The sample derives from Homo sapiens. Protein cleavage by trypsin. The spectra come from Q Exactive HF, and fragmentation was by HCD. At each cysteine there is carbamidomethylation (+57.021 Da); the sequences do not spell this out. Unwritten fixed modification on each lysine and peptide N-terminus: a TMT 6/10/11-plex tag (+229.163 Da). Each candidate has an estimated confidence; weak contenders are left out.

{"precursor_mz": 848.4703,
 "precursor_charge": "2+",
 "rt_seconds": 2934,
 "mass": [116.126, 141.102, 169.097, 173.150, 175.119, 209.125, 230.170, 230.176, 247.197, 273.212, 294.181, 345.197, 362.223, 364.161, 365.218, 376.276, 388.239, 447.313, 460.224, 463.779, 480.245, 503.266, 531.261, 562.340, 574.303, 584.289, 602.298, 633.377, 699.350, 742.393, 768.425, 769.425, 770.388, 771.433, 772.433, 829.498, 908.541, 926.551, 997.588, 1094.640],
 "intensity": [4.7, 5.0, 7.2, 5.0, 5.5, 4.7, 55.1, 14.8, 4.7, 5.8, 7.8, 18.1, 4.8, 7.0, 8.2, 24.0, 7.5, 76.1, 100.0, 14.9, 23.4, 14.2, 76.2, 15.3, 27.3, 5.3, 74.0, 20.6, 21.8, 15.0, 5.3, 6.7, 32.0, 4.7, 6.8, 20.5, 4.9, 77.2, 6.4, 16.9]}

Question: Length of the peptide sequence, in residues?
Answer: Residues: 13.

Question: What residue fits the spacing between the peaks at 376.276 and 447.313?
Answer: The gap is 71.037, which matches alanine (A), residue mass 71.037.

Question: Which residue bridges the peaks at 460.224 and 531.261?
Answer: The match is alanine (A): gap 71.037, residue mass 71.037.

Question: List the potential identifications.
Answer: DDAAPAPPVADAK
How sure: 0.99
Also possible: none in contention

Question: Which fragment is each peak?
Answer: {"376.276": "y1+", "447.313": "y2+", "562.340": "y3+", "633.377": "y4+", "829.498": "y6+", "926.551": "y7+", "463.779": "y7++", "997.588": "y8+", "1094.640": "y9+", "345.197": "b1+", "460.224": "b2+", "531.261": "b3+", "602.298": "b4+", "699.350": "b5+", "770.388": "b6+", "908.541": "y7-H2O+", "584.289": "b4-H2O+", "503.266": "a3+", "574.303": "a4+", "742.393": "a6+", "141.102": "internal AP-CO", "169.097": "internal AP", "294.181": "internal PPV", "365.218": "internal APPV", "480.245": "internal PPVAD", "230.170": "tag ion"}

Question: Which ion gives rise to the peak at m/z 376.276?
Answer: The peak at m/z 376.276 comes from y1+, that is, the last residue (K), charge 1+.

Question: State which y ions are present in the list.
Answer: y1, y2, y3, y4, y6, y7, y8 and y9.